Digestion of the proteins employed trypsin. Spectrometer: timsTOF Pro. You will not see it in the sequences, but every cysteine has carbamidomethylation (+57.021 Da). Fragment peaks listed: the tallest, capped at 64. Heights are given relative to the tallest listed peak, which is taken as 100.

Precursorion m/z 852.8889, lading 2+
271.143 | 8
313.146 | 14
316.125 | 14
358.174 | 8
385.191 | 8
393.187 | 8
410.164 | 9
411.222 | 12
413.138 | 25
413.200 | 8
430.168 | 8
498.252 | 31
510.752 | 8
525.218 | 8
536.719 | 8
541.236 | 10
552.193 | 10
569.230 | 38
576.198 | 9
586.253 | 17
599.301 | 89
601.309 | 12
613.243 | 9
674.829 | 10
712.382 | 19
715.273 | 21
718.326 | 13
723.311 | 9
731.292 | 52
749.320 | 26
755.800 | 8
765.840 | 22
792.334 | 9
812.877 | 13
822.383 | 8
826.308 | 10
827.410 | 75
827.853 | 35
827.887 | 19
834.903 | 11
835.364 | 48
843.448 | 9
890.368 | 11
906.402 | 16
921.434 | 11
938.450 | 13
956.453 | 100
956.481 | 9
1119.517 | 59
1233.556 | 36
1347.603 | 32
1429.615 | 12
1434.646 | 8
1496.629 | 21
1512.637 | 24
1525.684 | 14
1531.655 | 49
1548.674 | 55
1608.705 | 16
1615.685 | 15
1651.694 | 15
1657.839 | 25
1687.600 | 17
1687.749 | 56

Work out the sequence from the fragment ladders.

Converting the precursor at m/z 852.8889 (2+) to neutral mass gives 1703.763 Da.

y series, read from the C-terminus, starting from water plus a proton (19.018):
y? 411.222: +392.204 = a stretch of undetermined residues
y? 498.252: +87.030 = S
y? 599.301: +101.049 = T
y? 712.382: +113.081 = L/I
y? 827.410: +115.028 = D
y? 956.453: +129.043 = E
y? 1119.517: +163.064 = Y
y? 1233.556: +114.039 = N
y? 1347.603: +114.047 = N
y? 1434.646: +87.043 = S
y? 1548.674: +114.028 = N
Spacing between the final y ion and MH+: 156.10 = perhaps R, or G + V (order unknown)

The b-ion series, read from the N-terminus, with a start of 1.007 (one proton):
b? 271.143: +270.136 = perhaps N + R (order unknown)
b? 358.174: +87.031 = S
b? 586.253: +228.079 = perhaps M + P, or N + N (order unknown)
b? 749.320: +163.067 = Y

So far the sequence reads {156.10}NSNNYEDLTS{392.204}, with masses in place of the unread parts. Each L may be isoleucine.

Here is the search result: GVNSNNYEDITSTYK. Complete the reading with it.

156.10: GV, 156.090 by calculation
392.204: TYK, 392.206 by calculation
Peptide mass: 1703.764 Da (calculated).

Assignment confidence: 99%
Peaks accounted for: 271.143 is b3, 316.125 is internal-NSN, 358.174 is b4, 411.222 is y3, 430.168 is internal-NSNN, 498.252 is y4, 569.230 is b6-NH3, 586.253 is b6, 599.301 is y5, 712.382 is y6, 749.320 is b7, 765.840 is y13-H2O(2+), 827.410 is y7, 938.450 is y8-H2O, 956.453 is y8, 1119.517 is y9, 1233.556 is y10, 1347.603 is y11, 1434.646 is y12, 1531.655 is y13-NH3, 1548.674 is y13